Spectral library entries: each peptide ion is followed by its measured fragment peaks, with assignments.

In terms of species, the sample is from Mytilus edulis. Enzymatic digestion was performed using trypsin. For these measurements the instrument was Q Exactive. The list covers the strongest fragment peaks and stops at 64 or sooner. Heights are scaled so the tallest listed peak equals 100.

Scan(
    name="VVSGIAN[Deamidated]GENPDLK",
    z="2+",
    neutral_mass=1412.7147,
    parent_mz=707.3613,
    moz=[110.071, 120.080, 127.086, 129.102, 130.085, 133.042, 136.075, 143.117, 147.112, 157.133, 159.075, 171.148, 175.118, 185.091, 185.127, 199.143, 213.085, 226.117, 230.148, 244.128, 246.126, 258.144, 260.195, 270.144, 274.121, 286.139, 325.186, 326.169, 329.179, 329.216, 343.145, 343.194, 357.213, 416.139, 444.211, 472.274, 487.177, 502.272, 586.316, 592.294, 609.313, 630.331, 667.265, 699.254, 715.356, 729.401, 772.380, 780.345, 812.341, 857.452, 887.407, 940.390, 944.488, 958.443, 994.585, 1015.521, 1053.454, 1071.521, 1072.516, 1128.557, 1129.544, 1130.550, 1215.579, 1229.601],
    I=[17, 10, 9, 31, 12, 13, 16, 12, 18, 13, 7, 90, 11, 7, 25, 48, 12, 9, 11, 10, 12, 34, 27, 7, 8, 9, 18, 7, 11, 13, 14, 20, 21, 10, 7, 59, 9, 13, 19, 7, 21, 23, 20, 10, 8, 18, 47, 7, 7, 13, 71, 20, 25, 100, 7, 16, 9, 7, 7, 12, 7, 25, 37, 9],
    assignment=["", "", "", "y1-H2O", "y1-NH3", "", "", "", "y1", "IA-CO internal", "", "a2", "", "PD-CO internal", "IA internal", "b2", "PD internal", "VSG-H2O internal", "", "VSG internal", "", "SGI internal", "y2", "", "", "", "b4-H2O", "PDL internal", "SGIA internal", "", "", "b4", "y3-H2O", "N[Deamidated]GEN internal", "y8++", "y4", "", "", "y5", "", "", "", "", "", "y6", "", "y7", "", "", "", "y8", "", "", "y9", "", "", "", "y10", "y10 isotope", "y11", "", "", "y12", ""]
)
P(correct): 0.99

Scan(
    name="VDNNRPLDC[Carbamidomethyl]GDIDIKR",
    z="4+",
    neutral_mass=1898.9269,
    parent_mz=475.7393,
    moz=[133.043, 136.075, 141.101, 147.113, 157.133, 158.091, 159.091, 169.097, 169.133, 175.119, 183.149, 185.055, 187.107, 197.128, 201.123, 204.134, 208.653, 215.102, 225.043, 229.118, 239.094, 260.196, 288.203, 295.102, 303.214, 317.219, 322.707, 326.171, 333.086, 351.193, 355.183, 380.220, 385.195, 388.255, 416.299, 457.321, 483.196, 488.750, 500.221, 531.324, 565.252, 595.330, 596.312, 624.243, 625.236, 644.408, 658.241, 682.356, 693.336, 701.384, 710.359, 715.339, 729.381, 759.440, 786.399, 788.421, 808.357, 816.460, 817.453, 825.385, 976.489, 1042.440, 1091.519, 1157.468],
    I=[18, 26, 6, 30, 5, 7, 6, 17, 7, 75, 21, 15, 19, 8, 17, 14, 8, 12, 6, 5, 13, 19, 15, 7, 21, 6, 24, 12, 17, 6, 6, 6, 7, 6, 54, 21, 6, 13, 21, 100, 5, 7, 14, 5, 8, 57, 5, 6, 15, 7, 31, 7, 13, 31, 14, 7, 13, 55, 26, 27, 17, 14, 14, 20],
    assignment=["imm(C(cam))", "", "", "", "", "y1-NH3", "", "", "", "y1", "", "", "a2", "", "LD-CO internal", "", "y3++", "b2", "", "LD internal", "", "", "", "", "y2", "", "y5++", "y8+++", "DC[Carbamidomethyl]G internal", "", "", "y6++", "NNR internal", "", "y3", "", "", "y8++", "DNNR internal", "y4", "", "", "", "", "", "y5", "", "", "", "", "", "", "y12++", "y6", "y13++", "", "", "y7", "", "", "y8", "", "y9", ""]
)
P(correct): 0.99

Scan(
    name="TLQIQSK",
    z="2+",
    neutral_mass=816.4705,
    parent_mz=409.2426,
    moz=[60.045, 70.066, 72.081, 74.060, 75.056, 84.045, 84.081, 86.097, 88.039, 101.071, 102.055, 129.066, 129.102, 130.086, 131.118, 136.075, 142.122, 143.117, 147.112, 169.060, 169.133, 175.118, 186.087, 187.144, 196.143, 197.128, 198.088, 214.154, 215.139, 216.098, 216.133, 224.139, 225.122, 234.144, 242.149, 293.170, 326.182, 327.165, 344.192, 345.176, 352.198, 353.181, 362.203, 370.206, 432.246, 439.229, 457.239, 475.287, 518.276, 519.288, 523.326, 567.325, 568.310, 585.334, 586.320, 603.346, 631.360, 647.382, 716.429],
    I=[2, 5, 6, 12, 1, 16, 17, 40, 5, 27, 3, 3, 27, 3, 2, 4, 4, 7, 6, 3, 4, 5, 3, 100, 3, 6, 2, 5, 8, 2, 3, 2, 5, 11, 10, 4, 2, 2, 8, 11, 4, 5, 9, 4, 2, 2, 2, 11, 3, 7, 1, 2, 2, 9, 18, 14, 2, 2, 2],
    assignment=["imm(S)", "", "", "a1", "", "imm(Q-NH3)", "imm(K-NH3)", "imm(L/I)", "", "imm(Q)", "", "", "y1-H2O", "y1-NH3", "", "", "", "", "y1", "", "", "", "", "a2", "", "b2-H2O", "QS-H2O internal", "LQ-CO internal", "b2", "QS internal", "y2-H2O", "", "", "y2", "LQ internal", "y5-H2O++", "", "", "y3-H2O", "y3-NH3", "", "", "y3", "QIQ internal", "", "", "QIQS internal", "y4", "", "", "", "", "", "y5-H2O", "y5-NH3", "y5", "", "", "y6"]
)
P(correct): 0.99

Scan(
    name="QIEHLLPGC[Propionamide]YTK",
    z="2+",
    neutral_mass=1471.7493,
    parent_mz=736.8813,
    moz=[102.055, 110.071, 115.086, 120.080, 129.065, 129.102, 130.086, 136.075, 143.081, 147.058, 147.112, 169.097, 169.133, 175.118, 196.144, 197.127, 214.118, 214.154, 224.102, 224.137, 230.149, 239.112, 242.148, 248.159, 249.096, 267.108, 301.130, 329.125, 346.224, 353.179, 371.192, 380.191, 411.223, 462.243, 463.227, 490.238, 491.221, 508.249, 551.783, 575.226, 576.312, 585.269, 593.240, 603.320, 604.308, 605.302, 621.333, 642.279, 716.404, 717.396, 721.326, 722.338, 727.870, 728.373, 734.410, 739.341, 834.402, 852.425, 965.515, 966.505, 1103.559, 1146.623, 1231.601, 1232.599],
    I=[5, 41, 4, 10, 12, 46, 12, 36, 6, 12, 25, 9, 5, 12, 16, 13, 11, 17, 5, 5, 6, 5, 9, 15, 10, 12, 6, 15, 4, 11, 5, 15, 14, 4, 21, 11, 31, 12, 4, 9, 12, 5, 4, 14, 30, 10, 12, 8, 16, 25, 5, 5, 14, 20, 13, 100, 4, 32, 18, 11, 6, 5, 10, 12],
    assignment=["imm(E)", "imm(H)", "", "", "", "y1-H2O", "y1-NH3", "imm(Y)", "", "", "y1", "", "", "", "", "", "", "a2", "", "b2-H2O", "y2-H2O", "EH-CO internal", "b2", "y2", "EH-H2O internal", "EH internal", "", "PGC[Propionamide] internal", "", "b3-H2O", "b3", "IEH internal", "y3", "", "", "b4-H2O", "b4-NH3", "b4", "y9++", "", "", "y4", "PGC[Propionamide]YT internal", "b5-H2O", "b5-NH3", "", "b5", "", "b6-H2O", "b6-NH3", "y6-H2O", "", "precursor-H2O++", "precursor-NH3++", "b6", "y6", "y7-H2O", "y7", "y8", "", "", "", "y10", "y10 isotope"]
)
P(correct): 0.90

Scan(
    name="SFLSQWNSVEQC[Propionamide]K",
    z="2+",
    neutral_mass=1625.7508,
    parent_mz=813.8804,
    moz=[120.080, 129.102, 130.064, 130.085, 136.075, 147.112, 159.091, 162.090, 175.118, 185.164, 200.137, 201.123, 207.112, 216.098, 233.163, 235.106, 249.158, 261.158, 276.134, 284.169, 288.201, 292.128, 304.130, 321.158, 330.180, 348.190, 417.210, 431.204, 432.191, 449.213, 477.249, 509.738, 517.271, 560.249, 561.240, 578.258, 632.300, 640.331, 677.324, 683.333, 683.835, 753.419, 761.334, 764.358, 861.379, 878.399, 890.386, 916.480, 1018.476, 1047.458, 1064.481, 1102.566, 1131.552, 1175.507, 1192.530, 1193.551, 1213.623, 1261.570, 1262.552, 1279.565, 1365.658, 1366.668, 1392.654, 1393.669],
    I=[44, 27, 3, 5, 47, 15, 16, 4, 16, 7, 4, 17, 100, 15, 17, 78, 4, 18, 4, 4, 4, 11, 4, 41, 18, 26, 4, 11, 20, 17, 4, 4, 21, 19, 4, 38, 8, 9, 19, 3, 8, 12, 8, 35, 13, 44, 21, 19, 28, 10, 55, 24, 13, 16, 11, 3, 7, 4, 9, 40, 11, 11, 9, 11],
    assignment=["imm(F)", "y1-H2O", "", "y1-NH3", "", "y1", "imm(W)", "", "", "", "", "LS internal", "a2", "SQ internal", "FL-CO internal", "b2", "", "FL internal", "", "", "", "", "y2-NH3", "y2", "b3-H2O", "b3", "b4-H2O", "y3-H2O", "y3-NH3", "y3", "", "", "", "y4-H2O", "", "y4", "", "", "y5", "", "", "", "", "y6", "y7-NH3", "y7", "", "", "", "y8-NH3", "y8", "", "", "y9-NH3", "y9", "", "", "", "y10-NH3", "y10", "", "", "y11", "y11 isotope"]
)
P(correct): 0.90